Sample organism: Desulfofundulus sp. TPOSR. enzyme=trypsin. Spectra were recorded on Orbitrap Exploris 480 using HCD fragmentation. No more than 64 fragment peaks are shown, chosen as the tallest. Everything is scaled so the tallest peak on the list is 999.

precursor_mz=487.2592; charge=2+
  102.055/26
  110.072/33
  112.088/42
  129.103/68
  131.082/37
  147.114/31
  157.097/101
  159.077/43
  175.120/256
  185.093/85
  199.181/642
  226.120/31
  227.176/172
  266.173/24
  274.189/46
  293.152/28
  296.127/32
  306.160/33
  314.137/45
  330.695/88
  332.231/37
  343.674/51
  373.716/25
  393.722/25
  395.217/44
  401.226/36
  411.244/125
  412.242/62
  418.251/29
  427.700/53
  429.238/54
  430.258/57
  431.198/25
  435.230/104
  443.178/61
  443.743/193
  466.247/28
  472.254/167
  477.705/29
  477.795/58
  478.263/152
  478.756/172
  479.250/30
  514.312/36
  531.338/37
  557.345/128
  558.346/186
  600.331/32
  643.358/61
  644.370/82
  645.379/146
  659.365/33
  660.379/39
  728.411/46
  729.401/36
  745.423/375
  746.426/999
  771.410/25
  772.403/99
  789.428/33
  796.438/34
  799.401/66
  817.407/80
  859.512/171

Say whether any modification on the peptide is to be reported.
None.

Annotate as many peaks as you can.
102.06 Imm-E, 112.09 Imm-R-NH3, 157.10 a2, 175.12 y1, 185.09 b2, 266.17 y4++, 296.13 b3-H2O, 314.14 b3, 330.70 y5++, 395.22 y6++, 401.23 y3-NH3, 418.25 y3, 435.23 y7-NH3++, 443.18 b4, 443.74 y7++, 514.31 y4-NH3, 531.34 y4, 643.36 y5-NH3, 660.38 y5, 771.41 y6-H2O, 772.40 y6-NH3, 789.43 y6, 799.40 b7

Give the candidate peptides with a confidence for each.
  SPEEISRR	99%

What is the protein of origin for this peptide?
4Fe-4S dicluster domain-containing protein (GFC01_10160, A0A6N7ISX6, Desulfofundulus thermobenzoicus), residues 118 to 125; the same sequence is also encoded elsewhere (other genes: 1).

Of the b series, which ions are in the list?
b2, b3, b4 and b7.

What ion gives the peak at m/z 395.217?
The signal at m/z 395.217 is annotated y6++: the last 6 residues (EEISRR), charge 2+.